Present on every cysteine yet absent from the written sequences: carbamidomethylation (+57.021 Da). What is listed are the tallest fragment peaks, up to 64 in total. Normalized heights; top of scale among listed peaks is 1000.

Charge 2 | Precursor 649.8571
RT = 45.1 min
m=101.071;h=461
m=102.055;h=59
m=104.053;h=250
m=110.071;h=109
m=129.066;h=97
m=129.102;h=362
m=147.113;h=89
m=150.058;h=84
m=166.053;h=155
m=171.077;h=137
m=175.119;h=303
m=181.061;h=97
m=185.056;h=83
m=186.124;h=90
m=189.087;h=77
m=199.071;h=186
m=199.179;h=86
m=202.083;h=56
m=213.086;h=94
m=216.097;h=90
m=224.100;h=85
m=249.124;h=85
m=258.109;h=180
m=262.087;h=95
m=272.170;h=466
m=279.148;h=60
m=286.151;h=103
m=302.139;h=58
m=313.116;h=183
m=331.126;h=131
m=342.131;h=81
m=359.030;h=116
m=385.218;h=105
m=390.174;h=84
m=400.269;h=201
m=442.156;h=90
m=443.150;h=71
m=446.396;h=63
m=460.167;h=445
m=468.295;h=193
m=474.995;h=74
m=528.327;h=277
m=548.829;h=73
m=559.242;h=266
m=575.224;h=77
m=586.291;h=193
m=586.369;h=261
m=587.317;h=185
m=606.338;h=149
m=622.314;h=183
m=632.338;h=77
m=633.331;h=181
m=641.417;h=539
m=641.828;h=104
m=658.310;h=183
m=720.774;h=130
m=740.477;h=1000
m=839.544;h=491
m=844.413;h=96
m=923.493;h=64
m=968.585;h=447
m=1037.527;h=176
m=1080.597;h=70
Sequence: DSQEVVIQKPR
Estimated confidence: 0.99
Other possibilities: nothing close
Molecular formula: C55H95N17O19
Calculated monoisotopic mass: 1297.6990 Da
Mass error: +0.5 ppm
Explained intensity: 53%
Bonds covered: 9 of 10
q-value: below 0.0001
Neutral mass: 1297.700 Da
Order not shown by the fragments: D1-S2
Explained peaks: y1 = 175.12 | y2 = 272.17 | y3 = 400.27 | y4 = 528.33 | y5 = 641.42 | y6 = 740.48 | y7 = 839.54 | y8 = 968.59 | y9(2+) = 548.83 | b3 = 331.13 | b4 = 460.17 | b5 = 559.24 | b6 = 658.31 | b2-H2O = 185.06 | b3-H2O = 313.12 | b4-H2O = 442.16 | int. SQ = 216.10 | int. QE = 258.11 | imm. Q = 101.07 | imm. E = 102.06

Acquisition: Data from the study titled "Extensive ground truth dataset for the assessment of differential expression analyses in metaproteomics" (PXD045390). Proteolysis: trypsin. Acquired on Orbitrap Exploris 480 with HCD.